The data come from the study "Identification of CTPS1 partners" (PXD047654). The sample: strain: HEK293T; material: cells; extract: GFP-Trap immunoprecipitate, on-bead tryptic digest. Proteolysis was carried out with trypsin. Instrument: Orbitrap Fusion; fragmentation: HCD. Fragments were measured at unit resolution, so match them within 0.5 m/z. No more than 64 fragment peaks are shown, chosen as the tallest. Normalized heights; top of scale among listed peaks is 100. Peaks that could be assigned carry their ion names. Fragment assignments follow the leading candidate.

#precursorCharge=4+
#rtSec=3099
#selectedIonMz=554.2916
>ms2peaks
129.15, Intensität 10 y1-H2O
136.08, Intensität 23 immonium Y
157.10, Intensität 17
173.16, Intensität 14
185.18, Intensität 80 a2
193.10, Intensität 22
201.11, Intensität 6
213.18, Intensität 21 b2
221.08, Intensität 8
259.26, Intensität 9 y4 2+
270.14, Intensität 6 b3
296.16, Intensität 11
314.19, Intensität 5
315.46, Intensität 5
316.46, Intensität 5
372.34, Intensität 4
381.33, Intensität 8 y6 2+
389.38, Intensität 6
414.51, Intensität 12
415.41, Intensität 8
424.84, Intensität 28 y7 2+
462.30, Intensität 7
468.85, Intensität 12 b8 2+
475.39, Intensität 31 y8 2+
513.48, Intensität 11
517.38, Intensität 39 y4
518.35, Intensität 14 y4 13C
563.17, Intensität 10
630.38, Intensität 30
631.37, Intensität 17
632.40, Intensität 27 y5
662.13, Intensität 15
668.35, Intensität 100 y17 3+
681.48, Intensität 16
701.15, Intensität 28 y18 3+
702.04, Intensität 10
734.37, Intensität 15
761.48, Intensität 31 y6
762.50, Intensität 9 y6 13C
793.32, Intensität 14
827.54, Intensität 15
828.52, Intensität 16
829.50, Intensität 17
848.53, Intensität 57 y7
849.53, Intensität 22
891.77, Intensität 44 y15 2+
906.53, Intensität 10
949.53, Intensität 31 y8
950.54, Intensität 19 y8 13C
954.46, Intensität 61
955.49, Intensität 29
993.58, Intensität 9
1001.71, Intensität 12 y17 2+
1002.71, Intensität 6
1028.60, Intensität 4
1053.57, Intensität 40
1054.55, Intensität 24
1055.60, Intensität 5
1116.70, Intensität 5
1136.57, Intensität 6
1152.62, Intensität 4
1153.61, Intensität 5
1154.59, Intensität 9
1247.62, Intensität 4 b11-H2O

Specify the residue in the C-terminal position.
That is lysine (K).

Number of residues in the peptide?
Peptide length = 19 residues.

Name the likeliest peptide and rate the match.
* LVGYTVRFDDVTSEDTRIK (confident)